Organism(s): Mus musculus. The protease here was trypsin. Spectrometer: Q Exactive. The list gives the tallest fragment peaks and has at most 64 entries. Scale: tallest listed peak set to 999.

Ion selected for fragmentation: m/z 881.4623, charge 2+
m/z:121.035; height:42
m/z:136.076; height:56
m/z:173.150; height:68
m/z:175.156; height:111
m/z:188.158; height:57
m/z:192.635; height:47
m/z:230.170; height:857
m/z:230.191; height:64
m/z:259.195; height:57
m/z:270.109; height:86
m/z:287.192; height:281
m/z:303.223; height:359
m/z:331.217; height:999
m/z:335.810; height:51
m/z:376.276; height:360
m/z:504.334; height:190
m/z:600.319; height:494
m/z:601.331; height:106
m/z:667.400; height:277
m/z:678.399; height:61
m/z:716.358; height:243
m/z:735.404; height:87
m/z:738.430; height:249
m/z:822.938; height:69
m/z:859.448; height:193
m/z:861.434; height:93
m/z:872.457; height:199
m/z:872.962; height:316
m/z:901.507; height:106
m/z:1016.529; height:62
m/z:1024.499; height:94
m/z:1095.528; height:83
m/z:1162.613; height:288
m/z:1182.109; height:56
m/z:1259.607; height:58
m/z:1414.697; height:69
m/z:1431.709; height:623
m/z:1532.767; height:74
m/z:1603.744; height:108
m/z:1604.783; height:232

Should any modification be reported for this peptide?
Modified: yes (a TMT 6/10/11-plex tag on the N-terminus and a TMT 6/10/11-plex tag on K11).

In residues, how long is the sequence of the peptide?
Peptide length = 11 residues.

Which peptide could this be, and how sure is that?
[+229.1629]-TPGDFNYAYQK[+229.1629] 0.99

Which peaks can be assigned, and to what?
Y immonium = 136.08; whole tag = 230.17; PGD internal = 270.11; a1+ = 303.22; b1+ = 331.22; y1+ = 376.28; y2+ = 504.33; b4+ = 600.32; y3+ = 667.40; y10++ = 716.36; y4+ = 738.43; b6+ = 861.43; p-H2O++ = 872.46; p-NH3++ = 872.96; y5+ = 901.51; b7+ = 1024.50; b8+ = 1095.53; y7+ = 1162.61; y10-NH3+ = 1414.70; y10+ = 1431.71

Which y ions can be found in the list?
y1, y2, y3, y4, y5, y7 and y10.